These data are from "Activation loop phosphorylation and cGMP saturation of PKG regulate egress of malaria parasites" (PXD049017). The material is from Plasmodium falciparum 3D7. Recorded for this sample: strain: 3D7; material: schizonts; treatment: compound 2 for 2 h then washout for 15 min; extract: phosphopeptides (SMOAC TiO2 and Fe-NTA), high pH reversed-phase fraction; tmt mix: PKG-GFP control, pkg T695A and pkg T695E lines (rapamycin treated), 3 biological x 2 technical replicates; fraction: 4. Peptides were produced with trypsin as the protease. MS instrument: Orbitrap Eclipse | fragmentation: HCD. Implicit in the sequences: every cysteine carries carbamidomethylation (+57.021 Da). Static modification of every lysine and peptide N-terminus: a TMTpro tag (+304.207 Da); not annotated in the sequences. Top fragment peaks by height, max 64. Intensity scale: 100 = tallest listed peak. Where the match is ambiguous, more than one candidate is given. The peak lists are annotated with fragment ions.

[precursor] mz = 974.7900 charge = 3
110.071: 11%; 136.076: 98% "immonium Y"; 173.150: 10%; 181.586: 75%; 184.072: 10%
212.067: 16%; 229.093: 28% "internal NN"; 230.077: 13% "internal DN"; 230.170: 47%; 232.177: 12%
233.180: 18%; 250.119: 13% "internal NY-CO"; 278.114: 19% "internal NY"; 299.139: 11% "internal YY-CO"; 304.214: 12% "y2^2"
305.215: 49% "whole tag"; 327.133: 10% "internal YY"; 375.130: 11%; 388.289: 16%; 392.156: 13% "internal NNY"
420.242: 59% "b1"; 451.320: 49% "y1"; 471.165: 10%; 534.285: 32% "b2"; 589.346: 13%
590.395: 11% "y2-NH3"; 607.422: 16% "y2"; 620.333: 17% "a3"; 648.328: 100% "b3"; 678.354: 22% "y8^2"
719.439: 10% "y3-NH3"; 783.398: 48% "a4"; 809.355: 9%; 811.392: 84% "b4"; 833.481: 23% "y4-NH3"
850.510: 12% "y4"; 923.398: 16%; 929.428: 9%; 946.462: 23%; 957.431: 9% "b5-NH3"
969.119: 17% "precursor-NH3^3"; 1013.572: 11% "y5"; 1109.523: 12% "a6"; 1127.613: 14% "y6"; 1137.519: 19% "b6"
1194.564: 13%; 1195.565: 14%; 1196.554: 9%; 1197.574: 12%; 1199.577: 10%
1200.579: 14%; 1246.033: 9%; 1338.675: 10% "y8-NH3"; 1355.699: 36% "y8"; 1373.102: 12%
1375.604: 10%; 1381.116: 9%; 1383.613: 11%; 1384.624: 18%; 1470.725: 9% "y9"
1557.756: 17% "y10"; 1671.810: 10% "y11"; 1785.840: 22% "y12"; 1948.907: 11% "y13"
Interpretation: DNNYYYNNSDNNNYNERK - 99%
Formula: C112[13C]14H182N32[15N]4O44 | Precursor mass error: +0.7 ppm | Cleavages seen: 15 of 17 | Protein match: Merozoite surface protein MSA180 (PF3D7_1014100, Q8IJQ4) | Organism: Plasmodium falciparum | Observed mass: 2921.348 Da | Order not shown by the fragments: N15-E16